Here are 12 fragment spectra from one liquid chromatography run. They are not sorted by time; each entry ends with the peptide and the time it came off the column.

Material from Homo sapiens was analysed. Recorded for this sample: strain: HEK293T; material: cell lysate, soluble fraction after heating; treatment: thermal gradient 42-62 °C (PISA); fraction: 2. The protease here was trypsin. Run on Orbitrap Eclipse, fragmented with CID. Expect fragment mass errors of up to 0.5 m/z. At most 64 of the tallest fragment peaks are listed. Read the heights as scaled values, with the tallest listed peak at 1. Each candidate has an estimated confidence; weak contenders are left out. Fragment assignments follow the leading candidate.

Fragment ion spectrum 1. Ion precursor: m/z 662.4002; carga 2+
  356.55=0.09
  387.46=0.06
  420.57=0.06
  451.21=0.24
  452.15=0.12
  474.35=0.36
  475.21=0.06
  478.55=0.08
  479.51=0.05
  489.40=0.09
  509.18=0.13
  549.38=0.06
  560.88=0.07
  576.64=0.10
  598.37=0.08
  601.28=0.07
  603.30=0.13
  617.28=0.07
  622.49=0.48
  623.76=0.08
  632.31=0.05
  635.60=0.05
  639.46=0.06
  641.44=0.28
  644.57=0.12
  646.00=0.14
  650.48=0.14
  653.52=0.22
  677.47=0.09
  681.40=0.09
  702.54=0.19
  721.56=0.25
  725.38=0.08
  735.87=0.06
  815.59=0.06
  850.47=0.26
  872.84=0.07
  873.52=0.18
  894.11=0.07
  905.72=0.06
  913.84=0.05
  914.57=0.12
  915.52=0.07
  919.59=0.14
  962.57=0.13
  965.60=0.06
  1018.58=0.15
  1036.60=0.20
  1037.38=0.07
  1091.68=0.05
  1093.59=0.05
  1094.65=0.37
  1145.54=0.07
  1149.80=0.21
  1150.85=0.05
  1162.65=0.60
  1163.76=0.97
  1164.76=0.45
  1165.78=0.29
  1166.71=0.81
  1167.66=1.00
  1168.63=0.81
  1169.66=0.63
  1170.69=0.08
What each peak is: b3 (622.49); y4 (474.35); b5 (850.47); b4 (721.56); p-H2O(2+) (653.52); b8 (1149.80); b7 (1036.60); y6 (702.54); b7-H2O (1018.58); b6-H2O (919.59); b2 (509.18); y5 (603.30); y8 (962.57); y7 (815.59); y3 (387.46); y4 iso1 (475.21); b8 iso1 (1150.85)
Shortlist:
- [TMTpro]-GFIVESVLR, firm
Eluted at 105.0 min

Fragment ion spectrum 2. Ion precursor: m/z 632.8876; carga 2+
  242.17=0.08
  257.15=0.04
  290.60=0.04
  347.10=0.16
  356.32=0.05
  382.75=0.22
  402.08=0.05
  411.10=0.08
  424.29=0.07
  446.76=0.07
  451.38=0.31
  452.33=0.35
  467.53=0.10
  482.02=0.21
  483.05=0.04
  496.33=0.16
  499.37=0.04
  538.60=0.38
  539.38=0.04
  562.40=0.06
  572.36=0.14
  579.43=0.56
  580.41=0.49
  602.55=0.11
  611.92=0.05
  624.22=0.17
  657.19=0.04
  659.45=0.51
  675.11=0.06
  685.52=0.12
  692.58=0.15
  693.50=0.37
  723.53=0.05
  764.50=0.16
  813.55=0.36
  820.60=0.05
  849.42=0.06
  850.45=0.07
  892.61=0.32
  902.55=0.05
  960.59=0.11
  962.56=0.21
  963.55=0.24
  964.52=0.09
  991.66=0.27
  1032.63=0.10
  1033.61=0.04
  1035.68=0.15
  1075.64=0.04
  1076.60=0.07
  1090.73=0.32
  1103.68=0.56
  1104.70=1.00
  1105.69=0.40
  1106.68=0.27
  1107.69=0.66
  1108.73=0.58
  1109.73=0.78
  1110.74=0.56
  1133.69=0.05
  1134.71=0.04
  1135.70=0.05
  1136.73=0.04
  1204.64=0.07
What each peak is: b3 (693.50); y7 (813.55); b1 (452.33); b7 (1090.73); b5 (892.61); b6 (991.66); p-H2O(2+) (624.22); b4 (764.50); y5 (572.36); y6 (685.52); a1 (424.29); b2-H2O (562.40); y3-NH3 (356.32); y2-NH3 (257.15)
Shortlist:
- [TMTpro]-FQIAQVVR, firm
Eluted at 73.0 min

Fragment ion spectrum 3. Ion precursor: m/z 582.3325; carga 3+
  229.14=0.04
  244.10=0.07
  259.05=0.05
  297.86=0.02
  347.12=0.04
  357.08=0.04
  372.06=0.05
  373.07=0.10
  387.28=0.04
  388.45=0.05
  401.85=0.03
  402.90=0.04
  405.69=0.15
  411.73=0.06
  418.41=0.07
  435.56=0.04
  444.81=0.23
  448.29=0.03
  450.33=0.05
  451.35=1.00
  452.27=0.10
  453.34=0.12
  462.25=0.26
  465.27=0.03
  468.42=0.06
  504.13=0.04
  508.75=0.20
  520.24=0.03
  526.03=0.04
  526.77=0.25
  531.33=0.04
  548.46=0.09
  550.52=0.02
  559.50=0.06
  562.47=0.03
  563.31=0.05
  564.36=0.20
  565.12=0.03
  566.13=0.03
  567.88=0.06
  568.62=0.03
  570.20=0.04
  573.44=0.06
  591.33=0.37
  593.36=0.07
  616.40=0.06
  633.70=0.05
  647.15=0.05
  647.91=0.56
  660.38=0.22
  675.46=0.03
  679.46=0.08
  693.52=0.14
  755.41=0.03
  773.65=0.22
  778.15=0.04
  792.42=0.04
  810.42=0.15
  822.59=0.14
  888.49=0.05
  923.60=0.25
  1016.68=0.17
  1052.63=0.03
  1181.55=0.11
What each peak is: y1 (451.35); b8(2+) (647.91); b5(2+) (462.25); b6(2+) (526.77); b5 (923.60); y2 (564.36); b4(2+) (405.69); b4 (810.42); y4 (822.59); y3 (693.52); b5-H2O(2+) (453.34); b7 (1181.55); y1 iso1 (452.27); b3 (679.46); b1 (418.41); y4(2+) (411.73); y5(2+) (468.42); b6 (1052.63); y3-H2O (675.46)
Shortlist:
- [TMTpro]-IM[Oxidation]NMIEEIK[TMTpro], firm
Eluted at 129.9 min

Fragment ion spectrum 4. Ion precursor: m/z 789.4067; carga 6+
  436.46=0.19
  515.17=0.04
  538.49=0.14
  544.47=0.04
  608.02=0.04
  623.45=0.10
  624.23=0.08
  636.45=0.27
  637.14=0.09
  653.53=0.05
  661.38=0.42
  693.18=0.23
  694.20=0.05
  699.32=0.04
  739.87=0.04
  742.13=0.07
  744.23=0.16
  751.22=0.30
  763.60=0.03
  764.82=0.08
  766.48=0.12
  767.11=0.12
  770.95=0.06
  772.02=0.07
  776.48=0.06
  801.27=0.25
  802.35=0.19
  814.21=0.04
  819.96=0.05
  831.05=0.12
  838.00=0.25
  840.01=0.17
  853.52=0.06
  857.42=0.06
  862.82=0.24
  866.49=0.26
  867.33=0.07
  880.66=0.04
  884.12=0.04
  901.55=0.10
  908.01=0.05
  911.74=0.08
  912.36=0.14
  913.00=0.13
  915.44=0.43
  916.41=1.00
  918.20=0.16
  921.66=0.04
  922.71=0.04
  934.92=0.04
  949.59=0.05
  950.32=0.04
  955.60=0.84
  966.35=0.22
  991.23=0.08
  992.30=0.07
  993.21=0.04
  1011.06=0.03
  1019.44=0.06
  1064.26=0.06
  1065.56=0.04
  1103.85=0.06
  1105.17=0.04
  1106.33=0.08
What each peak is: b22(3+) (955.60); y6(2+) or y3-NH3 (636.45); y10(2+) (866.49); b20(3+) (862.82); y7(2+) or b16-H2O(3+) (693.18); b5(2+) (436.46); y18(3+) (918.20); y2 (538.49); y8(2+) (766.48); b5-H2O (853.52)
Shortlist:
- [TMTpro]-VVRPDSELGERPPEDNQSFQYDHEAFLGK[TMTpro]EDSK[TMTpro], firm
Eluted at 82.6 min

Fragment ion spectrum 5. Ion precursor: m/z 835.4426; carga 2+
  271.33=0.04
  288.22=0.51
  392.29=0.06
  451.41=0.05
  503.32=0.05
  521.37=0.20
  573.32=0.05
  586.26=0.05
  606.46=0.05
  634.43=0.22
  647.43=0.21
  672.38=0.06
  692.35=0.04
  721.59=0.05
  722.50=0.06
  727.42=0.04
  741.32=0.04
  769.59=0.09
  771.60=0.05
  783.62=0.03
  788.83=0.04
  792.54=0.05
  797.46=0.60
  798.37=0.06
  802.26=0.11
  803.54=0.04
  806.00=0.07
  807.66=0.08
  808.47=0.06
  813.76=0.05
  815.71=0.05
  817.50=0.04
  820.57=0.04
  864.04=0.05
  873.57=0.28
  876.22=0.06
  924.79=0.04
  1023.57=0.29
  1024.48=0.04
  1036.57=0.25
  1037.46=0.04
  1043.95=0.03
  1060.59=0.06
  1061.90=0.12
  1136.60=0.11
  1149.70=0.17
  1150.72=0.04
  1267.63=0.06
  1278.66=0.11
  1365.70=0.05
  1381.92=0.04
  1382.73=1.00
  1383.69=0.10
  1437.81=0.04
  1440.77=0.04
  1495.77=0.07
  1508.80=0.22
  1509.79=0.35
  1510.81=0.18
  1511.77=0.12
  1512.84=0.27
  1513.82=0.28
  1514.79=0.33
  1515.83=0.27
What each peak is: b9 (1382.73); b4 (797.46); y2 (288.22); b6 (1023.57); y7 (873.57); y8 (1036.57); b3 (634.43); y5 (647.43); b2 (521.37); y9 (1149.70); y10 (1278.66); b7 (1136.60); b9 iso1 (1383.69); a4 (769.59); b10 (1495.77); b8 (1267.63); b1 (392.29); b4 iso1 (798.37); a3 (606.46); b2-H2O (503.32); b9-NH3 (1365.70); y8 iso1 (1037.46); b6 iso1 (1024.48); y9 iso1 (1150.72)
Shortlist:
- [TMTpro]-SEIYPELMDLR, firm
Eluted at 112.1 min

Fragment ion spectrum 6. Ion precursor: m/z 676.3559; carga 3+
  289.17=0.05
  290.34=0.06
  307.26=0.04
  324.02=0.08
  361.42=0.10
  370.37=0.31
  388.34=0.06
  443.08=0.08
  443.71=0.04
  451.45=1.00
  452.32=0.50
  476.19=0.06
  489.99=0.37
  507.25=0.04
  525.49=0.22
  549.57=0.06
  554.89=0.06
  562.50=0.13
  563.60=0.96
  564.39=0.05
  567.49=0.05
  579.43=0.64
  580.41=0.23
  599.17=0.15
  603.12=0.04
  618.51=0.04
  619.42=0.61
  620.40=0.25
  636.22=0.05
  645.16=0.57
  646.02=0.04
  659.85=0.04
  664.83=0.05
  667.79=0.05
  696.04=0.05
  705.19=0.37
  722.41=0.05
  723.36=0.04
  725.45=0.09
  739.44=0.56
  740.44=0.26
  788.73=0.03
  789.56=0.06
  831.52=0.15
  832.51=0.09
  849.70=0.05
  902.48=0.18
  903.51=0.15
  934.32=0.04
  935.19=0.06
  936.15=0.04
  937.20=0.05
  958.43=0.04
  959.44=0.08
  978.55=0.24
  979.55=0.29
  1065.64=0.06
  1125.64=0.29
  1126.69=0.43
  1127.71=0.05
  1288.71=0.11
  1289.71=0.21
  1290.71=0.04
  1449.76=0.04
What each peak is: y1 (451.45); b7(2+) (563.60); y2 (579.43); b3 (619.42); b8(2+) (645.16); y3 (739.44); b6(2+) (489.99); y8(2+) (705.19); y3(2+) (370.37); b7 (1125.64); y3 iso1 (740.44); b3 iso1 (620.40); b6 (978.55); y2 iso1 (580.41); y5(2+) (525.49); y4 (902.48); b5 (831.52); y6(2+) (599.17); b8 (1288.71); b5 iso1 (832.51); y2(2+) (290.34); y8-H2O(2+) (696.04); y3-NH3 (722.41)
Shortlist:
- [TMTpro]-TNVPDFFYC[Carbamidomethyl]QK[TMTpro], firm
Eluted at 101.1 min

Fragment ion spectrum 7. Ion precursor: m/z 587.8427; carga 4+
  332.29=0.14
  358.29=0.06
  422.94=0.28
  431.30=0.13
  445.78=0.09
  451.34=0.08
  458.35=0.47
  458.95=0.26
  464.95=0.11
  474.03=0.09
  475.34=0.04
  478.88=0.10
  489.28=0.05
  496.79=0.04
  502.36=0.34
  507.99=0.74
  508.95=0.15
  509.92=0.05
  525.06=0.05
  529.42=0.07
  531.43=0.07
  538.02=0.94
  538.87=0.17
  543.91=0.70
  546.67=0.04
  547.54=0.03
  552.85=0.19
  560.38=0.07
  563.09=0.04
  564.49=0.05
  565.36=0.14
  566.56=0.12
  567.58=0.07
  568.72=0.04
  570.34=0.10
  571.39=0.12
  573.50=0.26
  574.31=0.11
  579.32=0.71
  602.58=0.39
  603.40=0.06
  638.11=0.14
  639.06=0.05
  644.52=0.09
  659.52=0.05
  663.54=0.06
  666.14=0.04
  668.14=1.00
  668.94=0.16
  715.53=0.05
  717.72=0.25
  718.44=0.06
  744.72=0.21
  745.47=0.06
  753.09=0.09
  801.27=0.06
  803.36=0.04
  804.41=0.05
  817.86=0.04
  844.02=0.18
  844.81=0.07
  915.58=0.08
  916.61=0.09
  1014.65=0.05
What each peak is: y9(2+) (668.14); y7(2+) (538.02); b7(2+) (507.99); b6(2+) (458.35); y8(2+) (602.58); y11(3+) (502.36); b8(2+) (573.50); y10(2+) (717.72); b11(2+) (744.72); y3(2+) (332.29); b9(2+) (638.11); y5(2+) (431.30); y10(3+) (478.88); y11(2+) (753.09); b3 (644.52); y9(3+) (445.78); b6 (915.58); y1 (451.34); b2 (531.43); y3 (663.54); b4 (715.53); b7 (1014.65)
Shortlist:
- [TMTpro]-LILAEAVMEGRPTPDK[TMTpro], firm
Eluted at 128.4 min

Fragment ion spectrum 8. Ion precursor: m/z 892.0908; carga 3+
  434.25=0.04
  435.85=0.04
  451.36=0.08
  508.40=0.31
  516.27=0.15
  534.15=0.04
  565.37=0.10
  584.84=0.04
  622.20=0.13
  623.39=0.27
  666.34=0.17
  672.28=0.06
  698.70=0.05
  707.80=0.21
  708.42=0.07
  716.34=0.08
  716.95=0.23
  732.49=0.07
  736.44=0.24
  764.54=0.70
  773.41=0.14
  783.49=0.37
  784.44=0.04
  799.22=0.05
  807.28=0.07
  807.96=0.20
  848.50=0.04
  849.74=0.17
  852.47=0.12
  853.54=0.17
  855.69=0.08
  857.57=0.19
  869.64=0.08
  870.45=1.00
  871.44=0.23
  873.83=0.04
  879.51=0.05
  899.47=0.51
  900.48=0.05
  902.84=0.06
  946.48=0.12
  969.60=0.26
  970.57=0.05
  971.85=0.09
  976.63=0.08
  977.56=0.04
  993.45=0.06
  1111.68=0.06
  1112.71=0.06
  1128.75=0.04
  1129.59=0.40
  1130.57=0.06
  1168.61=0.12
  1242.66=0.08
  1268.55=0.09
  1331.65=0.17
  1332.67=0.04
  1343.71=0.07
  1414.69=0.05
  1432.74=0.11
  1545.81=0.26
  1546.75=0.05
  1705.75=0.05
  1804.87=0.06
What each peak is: y5 (870.45); b11-H2O(2+) (764.54); b5 (899.47); y7 (1129.59); y4 (783.49); y2 (508.40); y3 (623.39); y6 (969.60); b11 (1545.81); b4 (736.44); b10(2+) (716.95); y5 iso1 (871.44); b10-H2O(2+) (707.80); b12(2+) or y5-NH3 (853.54); b9(2+) (666.34); b9 (1331.65); b11(2+) (773.41); y8(2+) or b3 (622.20); y5-H2O (852.47); b8 (1168.61); b14(2+) (946.48); b10 (1432.74); y7(2+) (565.37); y8 (1242.66); y1 (451.36); y9 (1343.71); y9(2+) (672.28); b13 (1804.87); y7 iso1 (1130.57); b5 iso1 (900.48); b11 iso1 (1546.75); y13-H2O(2+) (879.51); b10-H2O (1414.69); y6 iso1 (970.57); b12 (1705.75); b9 iso1 (1332.67); y4 iso1 (784.44); y5(2+) (435.85); b8(2+) (584.84)
Shortlist:
- [TMTpro]-ESTNYPGDYTLC[Carbamidomethyl]VSC[Carbamidomethyl]DGK[TMTpro], firm
Eluted at 72.3 min

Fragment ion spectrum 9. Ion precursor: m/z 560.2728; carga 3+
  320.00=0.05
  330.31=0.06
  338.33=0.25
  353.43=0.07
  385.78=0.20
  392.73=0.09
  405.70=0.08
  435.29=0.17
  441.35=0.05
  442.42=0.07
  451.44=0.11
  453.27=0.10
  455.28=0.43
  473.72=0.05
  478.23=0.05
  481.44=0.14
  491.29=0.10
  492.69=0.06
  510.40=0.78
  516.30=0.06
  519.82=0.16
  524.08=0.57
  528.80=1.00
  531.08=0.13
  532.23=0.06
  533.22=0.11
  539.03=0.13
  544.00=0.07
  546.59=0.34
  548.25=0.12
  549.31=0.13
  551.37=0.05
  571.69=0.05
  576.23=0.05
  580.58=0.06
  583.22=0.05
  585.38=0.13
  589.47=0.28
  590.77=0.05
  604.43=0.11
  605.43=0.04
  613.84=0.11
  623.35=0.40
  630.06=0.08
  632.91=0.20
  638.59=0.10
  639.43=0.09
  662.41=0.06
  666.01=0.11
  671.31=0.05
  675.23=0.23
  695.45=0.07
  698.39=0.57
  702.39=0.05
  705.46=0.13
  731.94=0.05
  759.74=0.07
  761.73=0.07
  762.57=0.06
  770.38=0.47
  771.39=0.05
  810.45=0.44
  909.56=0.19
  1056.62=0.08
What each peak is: b7(2+) (528.80); y4 (510.40); y6 (770.38); b5 (810.45); b6(2+) (455.28); y5 (623.35); y2 (338.33); y6(2+) (385.78); b6 (909.56); y7(2+) or y3-H2O (435.29); b7-H2O(2+) (519.82); b8(2+) (585.38); b9(2+) (613.84); b2 (491.29); y3 (453.27); b7 (1056.62); b4 (695.45); b10-H2O(2+) (662.41); y6 iso1 (771.39)
Shortlist:
- [TMTpro]-GEFGDVM[Oxidation]LGDYR, firm
Eluted at 74.3 min

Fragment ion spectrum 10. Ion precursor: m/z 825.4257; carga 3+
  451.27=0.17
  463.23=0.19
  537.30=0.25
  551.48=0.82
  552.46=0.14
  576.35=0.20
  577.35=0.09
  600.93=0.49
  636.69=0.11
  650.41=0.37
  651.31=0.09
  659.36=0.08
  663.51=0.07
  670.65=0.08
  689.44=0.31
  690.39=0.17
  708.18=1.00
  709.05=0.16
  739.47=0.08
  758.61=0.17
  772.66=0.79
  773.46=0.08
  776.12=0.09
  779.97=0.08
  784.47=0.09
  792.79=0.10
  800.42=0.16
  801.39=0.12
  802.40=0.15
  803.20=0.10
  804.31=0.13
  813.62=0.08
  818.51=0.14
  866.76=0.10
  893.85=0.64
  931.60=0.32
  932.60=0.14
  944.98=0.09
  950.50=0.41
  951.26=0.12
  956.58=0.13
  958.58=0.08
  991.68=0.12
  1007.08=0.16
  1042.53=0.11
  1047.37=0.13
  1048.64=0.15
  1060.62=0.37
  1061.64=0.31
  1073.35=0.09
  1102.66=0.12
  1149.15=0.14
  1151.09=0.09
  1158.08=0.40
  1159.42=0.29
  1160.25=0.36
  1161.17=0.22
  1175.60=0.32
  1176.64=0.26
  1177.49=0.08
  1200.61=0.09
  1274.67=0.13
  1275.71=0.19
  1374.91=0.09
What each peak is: b10(2+) (708.18); b7(2+) (551.48); b11(2+) (772.66); b13(2+) (893.85); b8(2+) (600.93); b9(2+) (650.41); y8 (1060.62); y9 (1175.60); y7 (931.60); y5 (689.44); y8 iso1 (1061.64); y9 iso1 (1176.64); y4 (576.35); y3 (463.23); y5 iso1 (690.39); b5(2+) (451.27); y6-H2O (800.42); y7 iso1 (932.60); y6 (818.51); y10 (1274.67); b8 (1200.61); y4 iso1 (577.35)
Shortlist:
- [TMTpro]-RYYGGAEVVDEIELLC[Carbamidomethyl]QR, firm
Eluted at 131.3 min

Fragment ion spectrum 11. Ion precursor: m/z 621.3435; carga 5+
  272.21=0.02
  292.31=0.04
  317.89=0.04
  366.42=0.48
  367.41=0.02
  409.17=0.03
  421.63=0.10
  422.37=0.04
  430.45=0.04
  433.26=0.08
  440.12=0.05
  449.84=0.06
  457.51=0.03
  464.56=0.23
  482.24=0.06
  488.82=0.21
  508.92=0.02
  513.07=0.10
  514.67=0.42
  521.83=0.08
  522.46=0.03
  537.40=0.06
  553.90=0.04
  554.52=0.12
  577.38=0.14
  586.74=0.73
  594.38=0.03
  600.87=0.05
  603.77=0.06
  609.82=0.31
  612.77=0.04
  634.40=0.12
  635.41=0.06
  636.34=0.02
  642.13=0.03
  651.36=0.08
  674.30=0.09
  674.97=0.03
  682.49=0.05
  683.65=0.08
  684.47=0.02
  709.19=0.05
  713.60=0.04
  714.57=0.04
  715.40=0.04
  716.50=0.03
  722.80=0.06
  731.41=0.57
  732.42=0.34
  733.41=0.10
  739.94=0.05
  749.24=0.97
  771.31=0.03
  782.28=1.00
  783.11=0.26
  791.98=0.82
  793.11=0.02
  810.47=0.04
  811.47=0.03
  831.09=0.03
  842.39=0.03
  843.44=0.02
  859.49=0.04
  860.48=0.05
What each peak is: b11(2+) (782.28); b13(3+) (586.74); y6 (731.41); y6(2+) (366.42); y14(3+) (514.67); y6 iso1 (732.42); y5 (634.40); y12(2+) (674.30); b16(3+) (683.65); y5 iso1 (635.41); y4 (537.40); y7 (859.49); y3 (409.17); y2 (272.21)
Shortlist:
- [TMTpro]-TEEQGIPRPLHPPPPPPVQPPQHPR, firm
Eluted at 50.3 min

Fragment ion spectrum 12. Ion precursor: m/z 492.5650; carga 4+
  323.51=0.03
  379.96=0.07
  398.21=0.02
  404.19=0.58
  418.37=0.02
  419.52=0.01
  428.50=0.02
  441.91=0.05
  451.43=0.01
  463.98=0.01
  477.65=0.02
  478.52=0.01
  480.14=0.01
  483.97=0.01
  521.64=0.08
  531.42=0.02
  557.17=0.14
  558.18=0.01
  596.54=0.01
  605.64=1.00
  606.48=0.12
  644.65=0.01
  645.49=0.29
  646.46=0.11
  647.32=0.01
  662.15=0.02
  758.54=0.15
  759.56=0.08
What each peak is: y8(2+) (605.64); y8(3+) (404.19); b3 (645.49); b4 (758.54); y7(2+) (557.17); b3 iso1 (646.46); y6(2+) (521.64); b4 iso1 (759.56); b4(2+) (379.96); y9(3+) (441.91); b3(2+) (323.51); b2 (531.42); b1 (418.37)
Shortlist:
- [TMTpro]-LLNLPASLRPHK[TMTpro], firm
Eluted at 92.4 min